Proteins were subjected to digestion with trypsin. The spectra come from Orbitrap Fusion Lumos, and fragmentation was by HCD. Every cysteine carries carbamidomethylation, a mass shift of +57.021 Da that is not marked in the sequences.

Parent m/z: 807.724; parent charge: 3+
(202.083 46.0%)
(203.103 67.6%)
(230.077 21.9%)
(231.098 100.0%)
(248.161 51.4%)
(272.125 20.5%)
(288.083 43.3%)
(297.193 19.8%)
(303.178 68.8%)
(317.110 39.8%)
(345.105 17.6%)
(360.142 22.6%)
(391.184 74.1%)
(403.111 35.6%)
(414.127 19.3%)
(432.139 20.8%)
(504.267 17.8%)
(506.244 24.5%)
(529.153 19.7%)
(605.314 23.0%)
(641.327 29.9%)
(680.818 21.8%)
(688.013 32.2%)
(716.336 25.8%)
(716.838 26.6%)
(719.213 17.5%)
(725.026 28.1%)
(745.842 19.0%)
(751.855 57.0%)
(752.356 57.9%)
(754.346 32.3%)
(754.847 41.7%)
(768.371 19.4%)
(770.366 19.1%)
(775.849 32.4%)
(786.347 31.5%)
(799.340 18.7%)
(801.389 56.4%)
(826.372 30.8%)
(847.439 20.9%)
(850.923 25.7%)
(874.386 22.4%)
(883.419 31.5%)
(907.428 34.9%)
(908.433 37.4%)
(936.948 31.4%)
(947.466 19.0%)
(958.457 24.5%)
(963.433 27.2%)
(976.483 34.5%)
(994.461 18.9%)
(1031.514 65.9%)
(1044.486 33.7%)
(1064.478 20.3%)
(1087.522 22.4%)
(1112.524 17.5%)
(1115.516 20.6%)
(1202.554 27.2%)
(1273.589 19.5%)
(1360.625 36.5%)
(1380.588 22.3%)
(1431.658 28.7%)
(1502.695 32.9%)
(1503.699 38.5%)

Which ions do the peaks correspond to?
203.103 is a2, 231.098 is b2, 248.161 is y2, 297.193 is internal PAK, 360.142 is b3, 506.244 is y4, 605.314 is y5, 680.818 is y12-NH3 2+, 688.013 is y19 3+, 768.371 is y14 2+, 847.439 is y7, 883.419 is y16 2+, 947.466 is y17 2+, 958.457 is b18 2+, 976.483 is y8, 1031.514 is y19 2+, 1044.486 is b10

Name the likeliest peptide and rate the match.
{"TEEPAKTEGTSGEKEEIVEETK": "99%"}
Likely also present: SGGDDDGDVVAASASAHHEHIKDE (3+), giving 202.083 is b3, 317.110 is b4, 391.184 is y3, 432.139 is b5, 504.267 is y4, 641.327 is y5, 719.213 is b8, 770.366 is y6, 907.428 is y7, 1115.516 is y9, 1202.554 is y10, 1273.589 is y11, 1360.625 is y12, 1431.658 is y13, 1502.695 is y14